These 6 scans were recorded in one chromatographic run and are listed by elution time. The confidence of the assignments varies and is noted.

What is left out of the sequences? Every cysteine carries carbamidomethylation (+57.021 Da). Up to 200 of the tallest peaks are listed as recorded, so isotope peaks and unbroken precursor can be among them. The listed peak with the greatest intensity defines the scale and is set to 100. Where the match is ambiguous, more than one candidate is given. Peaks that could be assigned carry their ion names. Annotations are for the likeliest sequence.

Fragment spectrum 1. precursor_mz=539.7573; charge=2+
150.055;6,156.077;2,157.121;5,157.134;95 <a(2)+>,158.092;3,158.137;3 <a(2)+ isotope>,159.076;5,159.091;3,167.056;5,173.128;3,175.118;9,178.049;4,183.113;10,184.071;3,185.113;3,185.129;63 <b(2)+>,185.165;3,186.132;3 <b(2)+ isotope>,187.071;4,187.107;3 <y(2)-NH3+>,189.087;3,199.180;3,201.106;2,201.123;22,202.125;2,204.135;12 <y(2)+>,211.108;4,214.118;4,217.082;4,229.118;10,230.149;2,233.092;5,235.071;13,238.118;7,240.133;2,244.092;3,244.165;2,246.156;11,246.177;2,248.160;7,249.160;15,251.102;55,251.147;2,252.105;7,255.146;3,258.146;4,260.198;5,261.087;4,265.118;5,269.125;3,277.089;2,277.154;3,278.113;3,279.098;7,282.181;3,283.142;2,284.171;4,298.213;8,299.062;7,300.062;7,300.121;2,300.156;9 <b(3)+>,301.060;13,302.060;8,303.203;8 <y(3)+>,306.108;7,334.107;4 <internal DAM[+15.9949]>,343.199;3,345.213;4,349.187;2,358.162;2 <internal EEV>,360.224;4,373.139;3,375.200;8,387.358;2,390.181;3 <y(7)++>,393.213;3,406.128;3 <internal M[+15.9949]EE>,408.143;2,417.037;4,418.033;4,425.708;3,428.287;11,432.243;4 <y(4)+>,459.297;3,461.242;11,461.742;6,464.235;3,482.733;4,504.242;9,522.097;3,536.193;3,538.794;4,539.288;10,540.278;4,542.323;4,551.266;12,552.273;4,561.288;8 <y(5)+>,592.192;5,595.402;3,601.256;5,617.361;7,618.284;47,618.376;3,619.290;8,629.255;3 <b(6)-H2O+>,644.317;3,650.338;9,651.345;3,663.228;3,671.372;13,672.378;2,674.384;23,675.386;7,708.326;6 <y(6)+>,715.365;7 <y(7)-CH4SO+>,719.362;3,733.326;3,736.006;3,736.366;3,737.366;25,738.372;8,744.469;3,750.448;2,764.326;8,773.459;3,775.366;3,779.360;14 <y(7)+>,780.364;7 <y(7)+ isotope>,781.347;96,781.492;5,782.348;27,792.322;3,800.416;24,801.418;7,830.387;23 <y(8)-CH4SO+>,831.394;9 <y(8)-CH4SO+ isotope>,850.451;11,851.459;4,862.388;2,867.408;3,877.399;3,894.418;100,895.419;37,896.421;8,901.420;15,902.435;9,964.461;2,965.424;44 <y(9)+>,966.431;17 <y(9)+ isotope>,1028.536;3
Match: IADAM[+15.9949]EEVGK
P(correct): 0.99
Mods: oxidation on M5; Share of listed intensity explained: 25%; Protein's organism: Aquifex aeolicus; Specificity: one end was not made by the enzyme; Order taken from the database: G9-K10

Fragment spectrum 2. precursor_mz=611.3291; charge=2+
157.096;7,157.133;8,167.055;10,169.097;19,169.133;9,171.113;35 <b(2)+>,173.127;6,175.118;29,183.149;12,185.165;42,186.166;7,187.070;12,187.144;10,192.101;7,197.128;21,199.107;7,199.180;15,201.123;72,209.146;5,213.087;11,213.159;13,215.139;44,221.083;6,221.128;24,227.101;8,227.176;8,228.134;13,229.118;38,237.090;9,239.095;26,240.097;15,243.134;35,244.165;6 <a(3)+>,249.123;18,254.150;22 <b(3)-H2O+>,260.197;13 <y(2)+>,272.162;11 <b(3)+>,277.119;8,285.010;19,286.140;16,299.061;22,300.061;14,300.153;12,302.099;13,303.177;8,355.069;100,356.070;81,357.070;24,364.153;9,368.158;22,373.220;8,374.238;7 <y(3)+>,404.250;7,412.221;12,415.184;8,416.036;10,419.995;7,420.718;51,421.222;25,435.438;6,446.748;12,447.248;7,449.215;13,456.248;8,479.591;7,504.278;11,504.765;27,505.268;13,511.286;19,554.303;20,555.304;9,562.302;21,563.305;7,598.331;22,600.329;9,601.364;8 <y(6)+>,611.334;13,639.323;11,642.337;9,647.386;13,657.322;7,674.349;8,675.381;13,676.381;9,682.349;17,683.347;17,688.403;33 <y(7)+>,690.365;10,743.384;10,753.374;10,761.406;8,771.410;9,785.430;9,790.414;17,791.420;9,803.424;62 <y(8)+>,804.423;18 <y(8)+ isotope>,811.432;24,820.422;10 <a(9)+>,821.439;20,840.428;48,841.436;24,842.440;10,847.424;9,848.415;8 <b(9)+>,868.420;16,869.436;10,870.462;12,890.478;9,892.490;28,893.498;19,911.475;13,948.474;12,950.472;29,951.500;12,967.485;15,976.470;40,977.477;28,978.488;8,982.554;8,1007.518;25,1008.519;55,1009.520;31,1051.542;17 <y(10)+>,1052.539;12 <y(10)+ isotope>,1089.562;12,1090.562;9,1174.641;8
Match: GLTFDSGGLNIK
P(correct): 0.80

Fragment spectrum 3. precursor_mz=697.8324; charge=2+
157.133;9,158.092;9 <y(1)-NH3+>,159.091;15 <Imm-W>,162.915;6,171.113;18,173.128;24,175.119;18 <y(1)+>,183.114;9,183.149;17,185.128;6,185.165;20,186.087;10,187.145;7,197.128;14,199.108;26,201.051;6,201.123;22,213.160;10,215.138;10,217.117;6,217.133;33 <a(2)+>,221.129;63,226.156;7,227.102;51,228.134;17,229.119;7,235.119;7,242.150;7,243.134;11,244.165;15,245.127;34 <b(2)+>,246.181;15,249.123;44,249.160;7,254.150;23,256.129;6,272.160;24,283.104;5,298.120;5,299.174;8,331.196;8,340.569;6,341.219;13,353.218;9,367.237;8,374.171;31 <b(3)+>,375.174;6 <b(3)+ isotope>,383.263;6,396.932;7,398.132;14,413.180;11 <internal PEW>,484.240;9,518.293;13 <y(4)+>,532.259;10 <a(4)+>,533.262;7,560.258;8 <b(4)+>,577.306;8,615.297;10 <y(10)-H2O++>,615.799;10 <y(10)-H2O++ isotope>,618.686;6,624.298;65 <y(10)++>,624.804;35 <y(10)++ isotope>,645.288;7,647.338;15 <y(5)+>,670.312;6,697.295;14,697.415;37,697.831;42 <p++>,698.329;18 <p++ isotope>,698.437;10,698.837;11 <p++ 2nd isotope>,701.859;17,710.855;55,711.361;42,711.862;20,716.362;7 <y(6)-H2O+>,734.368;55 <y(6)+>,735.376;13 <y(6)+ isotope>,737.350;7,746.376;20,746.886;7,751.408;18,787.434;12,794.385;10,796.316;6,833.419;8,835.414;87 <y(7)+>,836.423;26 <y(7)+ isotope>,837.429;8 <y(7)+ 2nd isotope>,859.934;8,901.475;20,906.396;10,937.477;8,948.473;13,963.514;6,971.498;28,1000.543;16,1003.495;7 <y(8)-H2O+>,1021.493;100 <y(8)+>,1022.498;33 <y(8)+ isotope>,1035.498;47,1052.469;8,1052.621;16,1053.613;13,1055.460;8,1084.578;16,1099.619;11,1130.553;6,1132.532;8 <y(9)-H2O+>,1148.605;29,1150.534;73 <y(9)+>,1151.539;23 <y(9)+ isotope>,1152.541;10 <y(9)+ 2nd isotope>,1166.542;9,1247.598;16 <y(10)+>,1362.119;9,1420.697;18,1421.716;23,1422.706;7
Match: FPEWTSEELTR
P(correct): 0.99
Mods: none; Share of listed intensity explained: 40%; Protein's organism: Aquifex aeolicus; Specificity: one end was not made by the enzyme; Order taken from the database: E8-T10

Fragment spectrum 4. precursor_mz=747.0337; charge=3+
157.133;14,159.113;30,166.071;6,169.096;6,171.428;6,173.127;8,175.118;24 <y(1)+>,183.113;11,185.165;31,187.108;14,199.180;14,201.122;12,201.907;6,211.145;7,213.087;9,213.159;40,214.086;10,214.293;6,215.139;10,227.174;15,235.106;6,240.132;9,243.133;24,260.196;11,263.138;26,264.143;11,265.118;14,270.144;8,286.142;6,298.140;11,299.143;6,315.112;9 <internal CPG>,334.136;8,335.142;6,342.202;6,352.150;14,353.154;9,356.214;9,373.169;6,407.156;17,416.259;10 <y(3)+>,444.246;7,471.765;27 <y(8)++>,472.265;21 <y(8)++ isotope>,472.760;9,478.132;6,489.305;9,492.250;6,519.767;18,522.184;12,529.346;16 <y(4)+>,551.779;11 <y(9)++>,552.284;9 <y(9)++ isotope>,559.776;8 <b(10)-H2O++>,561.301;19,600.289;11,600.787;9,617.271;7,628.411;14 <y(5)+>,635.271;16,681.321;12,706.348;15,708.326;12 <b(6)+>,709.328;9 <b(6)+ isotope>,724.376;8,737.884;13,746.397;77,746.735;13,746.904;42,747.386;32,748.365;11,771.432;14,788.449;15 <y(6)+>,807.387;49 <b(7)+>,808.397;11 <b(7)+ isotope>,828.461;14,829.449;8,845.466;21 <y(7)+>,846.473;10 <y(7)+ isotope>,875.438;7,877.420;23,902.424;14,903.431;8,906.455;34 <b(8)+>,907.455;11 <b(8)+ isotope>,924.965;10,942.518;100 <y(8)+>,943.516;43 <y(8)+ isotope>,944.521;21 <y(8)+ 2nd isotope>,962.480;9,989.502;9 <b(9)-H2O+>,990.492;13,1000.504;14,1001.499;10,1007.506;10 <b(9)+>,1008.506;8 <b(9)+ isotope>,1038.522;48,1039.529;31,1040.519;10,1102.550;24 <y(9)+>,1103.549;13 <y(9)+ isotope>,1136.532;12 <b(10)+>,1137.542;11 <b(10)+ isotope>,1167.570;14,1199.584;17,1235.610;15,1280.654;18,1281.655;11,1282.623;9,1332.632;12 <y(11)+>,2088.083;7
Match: KTEADYVVTECPGCVLQLR at M+1
P(correct): 0.99
Mods: only the fixed ones; Share of listed intensity explained: 34%; Protein's organism: Aquifex aeolicus; Order taken from the database: K1-Y6, Q17-L18

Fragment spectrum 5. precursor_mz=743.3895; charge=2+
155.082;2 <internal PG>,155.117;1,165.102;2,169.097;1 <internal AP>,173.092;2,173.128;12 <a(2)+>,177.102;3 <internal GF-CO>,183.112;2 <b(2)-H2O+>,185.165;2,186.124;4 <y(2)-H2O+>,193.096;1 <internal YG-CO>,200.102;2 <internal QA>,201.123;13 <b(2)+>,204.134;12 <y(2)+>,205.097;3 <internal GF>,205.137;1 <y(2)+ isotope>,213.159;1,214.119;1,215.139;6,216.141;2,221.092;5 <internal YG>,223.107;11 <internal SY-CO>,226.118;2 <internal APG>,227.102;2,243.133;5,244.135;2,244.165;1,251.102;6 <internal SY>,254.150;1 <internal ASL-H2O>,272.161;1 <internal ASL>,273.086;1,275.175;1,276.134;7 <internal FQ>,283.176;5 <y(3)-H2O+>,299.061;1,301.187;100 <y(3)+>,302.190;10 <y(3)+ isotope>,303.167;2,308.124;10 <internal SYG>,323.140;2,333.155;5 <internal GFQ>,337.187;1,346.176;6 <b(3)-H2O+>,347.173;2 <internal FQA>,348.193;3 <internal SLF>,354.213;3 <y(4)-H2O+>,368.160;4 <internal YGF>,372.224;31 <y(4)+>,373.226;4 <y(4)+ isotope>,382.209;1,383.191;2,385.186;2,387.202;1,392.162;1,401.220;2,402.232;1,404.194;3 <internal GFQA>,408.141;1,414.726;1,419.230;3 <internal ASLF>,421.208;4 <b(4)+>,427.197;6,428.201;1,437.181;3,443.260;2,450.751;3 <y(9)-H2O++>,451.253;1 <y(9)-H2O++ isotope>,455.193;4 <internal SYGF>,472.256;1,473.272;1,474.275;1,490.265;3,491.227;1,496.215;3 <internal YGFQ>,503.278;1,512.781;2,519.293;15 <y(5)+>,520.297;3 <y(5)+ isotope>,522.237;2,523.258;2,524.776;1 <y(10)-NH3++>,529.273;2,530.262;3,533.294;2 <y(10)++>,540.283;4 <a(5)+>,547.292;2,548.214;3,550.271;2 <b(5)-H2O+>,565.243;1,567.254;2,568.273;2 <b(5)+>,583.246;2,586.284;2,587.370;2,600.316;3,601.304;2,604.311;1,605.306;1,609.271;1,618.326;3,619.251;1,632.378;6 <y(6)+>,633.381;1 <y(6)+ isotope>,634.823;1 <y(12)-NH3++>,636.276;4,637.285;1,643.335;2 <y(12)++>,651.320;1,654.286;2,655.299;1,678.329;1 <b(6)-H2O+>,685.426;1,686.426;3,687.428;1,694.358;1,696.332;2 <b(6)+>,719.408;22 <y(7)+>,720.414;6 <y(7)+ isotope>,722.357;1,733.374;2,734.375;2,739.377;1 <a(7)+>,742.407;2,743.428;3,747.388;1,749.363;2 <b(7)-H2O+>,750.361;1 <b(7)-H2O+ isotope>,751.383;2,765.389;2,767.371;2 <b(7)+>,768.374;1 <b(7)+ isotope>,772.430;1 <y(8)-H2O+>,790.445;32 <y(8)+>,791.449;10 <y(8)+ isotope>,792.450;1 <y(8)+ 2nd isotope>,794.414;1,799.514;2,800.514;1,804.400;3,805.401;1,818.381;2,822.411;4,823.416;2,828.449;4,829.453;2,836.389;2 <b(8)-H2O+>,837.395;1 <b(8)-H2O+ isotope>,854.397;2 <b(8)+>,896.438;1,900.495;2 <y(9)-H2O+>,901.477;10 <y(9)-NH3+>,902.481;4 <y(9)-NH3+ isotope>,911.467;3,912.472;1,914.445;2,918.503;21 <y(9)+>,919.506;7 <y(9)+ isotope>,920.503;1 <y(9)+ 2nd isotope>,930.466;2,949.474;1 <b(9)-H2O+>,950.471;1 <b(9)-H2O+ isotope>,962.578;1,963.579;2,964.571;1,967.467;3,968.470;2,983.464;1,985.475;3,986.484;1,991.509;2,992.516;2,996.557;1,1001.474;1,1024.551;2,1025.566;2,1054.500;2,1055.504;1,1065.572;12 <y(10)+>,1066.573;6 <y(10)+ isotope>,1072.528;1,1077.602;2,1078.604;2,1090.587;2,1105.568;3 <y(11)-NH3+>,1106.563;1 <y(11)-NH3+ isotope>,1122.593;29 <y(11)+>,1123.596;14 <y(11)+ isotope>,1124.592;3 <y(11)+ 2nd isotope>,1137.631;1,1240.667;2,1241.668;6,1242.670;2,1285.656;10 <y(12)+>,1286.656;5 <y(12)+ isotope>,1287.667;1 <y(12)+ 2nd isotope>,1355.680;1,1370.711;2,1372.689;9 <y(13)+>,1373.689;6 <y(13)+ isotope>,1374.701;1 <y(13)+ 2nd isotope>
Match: ISYGFQASLFAPGK
P(correct): 0.99
Mods: none; Share of listed intensity explained: 72%; Protein's organism: Aquifex aeolicus; Specificity: one end was not made by the enzyme; Order taken from the database: G13-K14

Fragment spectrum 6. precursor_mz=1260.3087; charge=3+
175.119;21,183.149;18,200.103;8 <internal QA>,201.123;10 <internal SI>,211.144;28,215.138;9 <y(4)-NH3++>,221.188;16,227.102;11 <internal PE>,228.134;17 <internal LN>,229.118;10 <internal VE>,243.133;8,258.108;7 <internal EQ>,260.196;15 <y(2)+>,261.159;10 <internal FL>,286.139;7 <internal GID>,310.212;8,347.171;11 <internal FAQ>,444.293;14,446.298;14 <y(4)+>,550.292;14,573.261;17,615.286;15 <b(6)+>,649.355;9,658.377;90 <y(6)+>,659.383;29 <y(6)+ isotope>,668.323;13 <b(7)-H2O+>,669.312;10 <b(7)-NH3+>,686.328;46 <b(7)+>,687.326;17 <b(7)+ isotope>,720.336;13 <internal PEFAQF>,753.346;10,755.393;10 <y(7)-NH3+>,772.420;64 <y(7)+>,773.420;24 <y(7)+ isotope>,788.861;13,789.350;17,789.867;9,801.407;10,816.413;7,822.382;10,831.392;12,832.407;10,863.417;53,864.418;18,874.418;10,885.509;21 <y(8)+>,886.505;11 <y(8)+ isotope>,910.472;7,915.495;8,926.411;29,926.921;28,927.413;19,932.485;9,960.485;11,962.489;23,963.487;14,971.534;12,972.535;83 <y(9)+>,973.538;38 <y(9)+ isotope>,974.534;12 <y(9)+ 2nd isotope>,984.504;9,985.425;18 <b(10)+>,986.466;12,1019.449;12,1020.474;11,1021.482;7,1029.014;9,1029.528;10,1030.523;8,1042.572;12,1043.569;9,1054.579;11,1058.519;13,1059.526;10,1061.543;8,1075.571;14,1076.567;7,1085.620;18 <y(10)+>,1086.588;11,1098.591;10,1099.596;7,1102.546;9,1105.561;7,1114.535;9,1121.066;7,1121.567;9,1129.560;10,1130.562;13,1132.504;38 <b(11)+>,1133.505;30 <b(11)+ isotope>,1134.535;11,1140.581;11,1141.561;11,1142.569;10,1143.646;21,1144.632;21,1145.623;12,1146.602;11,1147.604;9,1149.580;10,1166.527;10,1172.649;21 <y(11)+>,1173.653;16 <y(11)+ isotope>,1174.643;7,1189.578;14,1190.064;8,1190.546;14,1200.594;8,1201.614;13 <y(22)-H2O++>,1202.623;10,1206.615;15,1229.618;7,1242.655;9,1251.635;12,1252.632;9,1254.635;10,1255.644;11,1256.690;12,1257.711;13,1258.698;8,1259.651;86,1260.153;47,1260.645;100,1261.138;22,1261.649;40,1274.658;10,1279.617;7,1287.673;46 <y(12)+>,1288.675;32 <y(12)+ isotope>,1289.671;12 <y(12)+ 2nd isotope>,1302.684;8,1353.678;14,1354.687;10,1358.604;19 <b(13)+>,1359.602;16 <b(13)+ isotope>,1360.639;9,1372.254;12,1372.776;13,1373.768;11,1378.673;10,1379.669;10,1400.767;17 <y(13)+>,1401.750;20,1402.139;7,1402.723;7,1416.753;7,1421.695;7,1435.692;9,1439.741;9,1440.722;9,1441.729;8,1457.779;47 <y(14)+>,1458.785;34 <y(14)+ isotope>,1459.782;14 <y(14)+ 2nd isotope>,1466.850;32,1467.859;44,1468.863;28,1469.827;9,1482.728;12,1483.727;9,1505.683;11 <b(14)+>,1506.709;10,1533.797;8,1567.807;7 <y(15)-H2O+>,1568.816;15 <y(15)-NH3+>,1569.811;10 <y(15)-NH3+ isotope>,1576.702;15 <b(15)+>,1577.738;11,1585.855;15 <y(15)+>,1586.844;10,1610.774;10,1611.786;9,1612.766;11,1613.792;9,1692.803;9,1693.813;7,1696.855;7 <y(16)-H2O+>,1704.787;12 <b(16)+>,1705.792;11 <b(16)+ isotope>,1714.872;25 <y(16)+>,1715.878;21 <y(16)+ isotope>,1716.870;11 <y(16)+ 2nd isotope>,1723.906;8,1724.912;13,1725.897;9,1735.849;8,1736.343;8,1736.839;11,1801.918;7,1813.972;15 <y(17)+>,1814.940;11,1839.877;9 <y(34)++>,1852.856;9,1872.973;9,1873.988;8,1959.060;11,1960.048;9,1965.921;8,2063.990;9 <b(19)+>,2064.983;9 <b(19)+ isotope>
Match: VGICGQAPSDFPEFAQFLVEQGIDSISLNPDSVLK at M+1
P(correct): 0.90
Mods: only the fixed ones; Share of listed intensity explained: 39%; Protein's organism: Aquifex aeolicus; Order taken from the database: G2-Q6, P8-D10, P12-E13, F17-L18, P30-D31, S32-V33, L34-K35

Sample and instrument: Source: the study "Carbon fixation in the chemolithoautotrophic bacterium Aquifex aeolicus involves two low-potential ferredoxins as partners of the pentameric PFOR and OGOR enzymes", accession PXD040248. Origin (species): Aquifex aeolicus. Sample conditions: strain: VF5; material: cells; medium: SME mineral medium with thiosulfate under H2/CO2; time: late exponential phase; extract: total protein extract (5% SDS), S-Trap digestion. The sample was digested using trypsin. Mass spectrometer Q Exactive, fragmentation HCD.